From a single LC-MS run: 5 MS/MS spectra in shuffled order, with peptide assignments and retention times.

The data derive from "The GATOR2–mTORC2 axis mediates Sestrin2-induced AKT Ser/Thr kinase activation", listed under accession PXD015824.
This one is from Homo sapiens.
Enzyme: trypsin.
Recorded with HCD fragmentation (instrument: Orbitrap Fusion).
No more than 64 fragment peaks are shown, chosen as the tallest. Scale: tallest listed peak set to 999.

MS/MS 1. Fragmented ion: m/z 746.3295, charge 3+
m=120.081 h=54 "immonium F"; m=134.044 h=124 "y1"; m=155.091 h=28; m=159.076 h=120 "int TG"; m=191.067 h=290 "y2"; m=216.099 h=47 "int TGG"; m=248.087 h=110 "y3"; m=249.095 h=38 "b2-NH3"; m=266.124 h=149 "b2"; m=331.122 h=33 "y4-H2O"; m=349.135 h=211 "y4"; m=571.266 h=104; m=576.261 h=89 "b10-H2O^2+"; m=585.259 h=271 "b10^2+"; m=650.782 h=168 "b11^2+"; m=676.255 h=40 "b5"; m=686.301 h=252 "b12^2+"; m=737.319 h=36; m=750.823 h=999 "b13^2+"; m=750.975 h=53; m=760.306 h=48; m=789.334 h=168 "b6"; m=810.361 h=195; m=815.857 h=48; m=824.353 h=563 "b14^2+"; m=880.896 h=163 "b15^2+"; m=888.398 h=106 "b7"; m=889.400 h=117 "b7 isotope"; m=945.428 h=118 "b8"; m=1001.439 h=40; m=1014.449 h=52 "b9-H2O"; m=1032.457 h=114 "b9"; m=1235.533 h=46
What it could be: {"HQC(+57.02)SYLVGSHMAEFLQTGGD": "almost certain"}
Eluted at 93.7 min

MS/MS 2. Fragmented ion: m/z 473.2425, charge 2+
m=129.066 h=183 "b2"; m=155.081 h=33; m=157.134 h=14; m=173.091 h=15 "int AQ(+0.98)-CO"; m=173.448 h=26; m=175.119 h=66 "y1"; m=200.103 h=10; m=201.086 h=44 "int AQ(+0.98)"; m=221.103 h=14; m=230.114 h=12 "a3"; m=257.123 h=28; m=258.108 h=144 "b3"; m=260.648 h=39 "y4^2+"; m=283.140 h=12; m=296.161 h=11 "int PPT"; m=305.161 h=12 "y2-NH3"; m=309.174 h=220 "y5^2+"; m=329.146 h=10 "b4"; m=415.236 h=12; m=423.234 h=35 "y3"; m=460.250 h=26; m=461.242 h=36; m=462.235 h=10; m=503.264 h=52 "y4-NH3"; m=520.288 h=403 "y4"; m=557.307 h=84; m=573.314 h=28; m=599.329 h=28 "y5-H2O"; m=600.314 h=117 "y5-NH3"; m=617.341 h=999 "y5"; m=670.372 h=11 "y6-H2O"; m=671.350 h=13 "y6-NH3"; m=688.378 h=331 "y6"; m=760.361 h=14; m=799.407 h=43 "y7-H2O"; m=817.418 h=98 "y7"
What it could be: {"GAQ(+0.98)APPTFR": "almost certain"}
Eluted at 48.5 min

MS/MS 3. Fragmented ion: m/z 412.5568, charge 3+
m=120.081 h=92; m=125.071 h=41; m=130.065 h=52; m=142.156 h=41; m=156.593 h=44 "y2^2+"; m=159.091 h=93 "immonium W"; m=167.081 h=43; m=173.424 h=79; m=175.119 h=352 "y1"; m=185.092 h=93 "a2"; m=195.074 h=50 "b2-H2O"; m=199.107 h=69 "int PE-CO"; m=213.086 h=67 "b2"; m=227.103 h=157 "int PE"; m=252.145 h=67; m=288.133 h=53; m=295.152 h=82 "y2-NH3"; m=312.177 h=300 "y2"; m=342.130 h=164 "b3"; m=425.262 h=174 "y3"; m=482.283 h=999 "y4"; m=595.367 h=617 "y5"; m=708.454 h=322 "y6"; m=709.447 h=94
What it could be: {"DPEWLLGLHR": "almost certain"}
Eluted at 98.3 min

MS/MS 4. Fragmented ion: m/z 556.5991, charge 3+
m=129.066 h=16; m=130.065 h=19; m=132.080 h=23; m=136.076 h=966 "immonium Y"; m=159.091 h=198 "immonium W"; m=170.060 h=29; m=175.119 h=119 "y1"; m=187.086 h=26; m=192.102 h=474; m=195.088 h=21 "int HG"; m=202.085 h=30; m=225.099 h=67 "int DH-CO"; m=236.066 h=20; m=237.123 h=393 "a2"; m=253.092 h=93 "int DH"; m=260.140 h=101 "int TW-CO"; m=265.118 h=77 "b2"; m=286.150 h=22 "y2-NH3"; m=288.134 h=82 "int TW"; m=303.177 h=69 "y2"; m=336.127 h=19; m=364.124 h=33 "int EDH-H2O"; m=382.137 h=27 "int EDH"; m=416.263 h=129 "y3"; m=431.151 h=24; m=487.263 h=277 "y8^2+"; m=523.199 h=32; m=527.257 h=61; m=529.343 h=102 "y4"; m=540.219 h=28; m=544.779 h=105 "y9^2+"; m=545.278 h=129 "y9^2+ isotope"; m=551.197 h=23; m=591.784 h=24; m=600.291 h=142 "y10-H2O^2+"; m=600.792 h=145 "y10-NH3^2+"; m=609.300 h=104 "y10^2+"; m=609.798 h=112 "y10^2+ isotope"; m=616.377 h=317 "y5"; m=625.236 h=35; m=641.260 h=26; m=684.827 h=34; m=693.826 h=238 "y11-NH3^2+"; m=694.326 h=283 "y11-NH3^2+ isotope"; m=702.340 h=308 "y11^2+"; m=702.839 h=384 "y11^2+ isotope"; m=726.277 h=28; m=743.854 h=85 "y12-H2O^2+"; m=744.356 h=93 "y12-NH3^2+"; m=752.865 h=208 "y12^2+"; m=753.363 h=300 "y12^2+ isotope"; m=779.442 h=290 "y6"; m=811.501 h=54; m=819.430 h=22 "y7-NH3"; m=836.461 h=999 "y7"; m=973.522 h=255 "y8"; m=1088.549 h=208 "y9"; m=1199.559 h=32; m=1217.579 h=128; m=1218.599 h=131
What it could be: {"YTWEDHGYSLIQR": "almost certain"}
Eluted at 79.0 min

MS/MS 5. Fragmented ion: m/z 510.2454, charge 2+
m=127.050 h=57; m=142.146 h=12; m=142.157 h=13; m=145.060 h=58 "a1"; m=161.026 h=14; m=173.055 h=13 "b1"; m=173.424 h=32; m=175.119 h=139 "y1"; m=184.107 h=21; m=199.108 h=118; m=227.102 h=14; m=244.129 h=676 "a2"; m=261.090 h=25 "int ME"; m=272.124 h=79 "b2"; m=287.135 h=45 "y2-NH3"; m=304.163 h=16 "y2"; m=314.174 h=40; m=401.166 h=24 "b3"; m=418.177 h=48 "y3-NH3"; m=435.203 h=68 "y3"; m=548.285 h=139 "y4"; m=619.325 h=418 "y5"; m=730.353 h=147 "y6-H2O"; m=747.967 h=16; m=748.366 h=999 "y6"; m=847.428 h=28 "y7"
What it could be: {"(+57.02)-DVEALMER": "highly likely"}
Eluted at 81.1 min